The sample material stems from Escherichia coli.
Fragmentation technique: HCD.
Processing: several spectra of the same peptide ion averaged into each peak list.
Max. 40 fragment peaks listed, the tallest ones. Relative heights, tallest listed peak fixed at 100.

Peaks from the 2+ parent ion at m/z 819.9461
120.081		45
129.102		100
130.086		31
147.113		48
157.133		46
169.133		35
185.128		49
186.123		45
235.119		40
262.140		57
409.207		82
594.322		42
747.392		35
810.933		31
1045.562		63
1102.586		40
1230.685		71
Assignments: 147.11 (y1 +K); 262.14 (y2 +D); 409.21 (y3 +F); 594.32 (y5 +GK); 185.13 (b2 +AL); 1045.56 (b9); 1102.59 (b10 +G); 1230.69 (b11 +K); 129.10 (y1-H2O); 130.09 (y1-NH3); 157.13 (a2); 810.93 (precursor-H2O^2); 186.12 (internal GK); 120.08 (imm. F)
Putative peptide: ALAYEREVLGKFDK (90%)
Calculated monoisotopic mass: 1637.8777 Da | Bonds covered: 6 of 13 | Source protein: Proton/glutamate-aspartate symporter (gltP, P21345) | Protein's organism: Escherichia coli | Order not shown by the fragments: A1-L2, A3-L9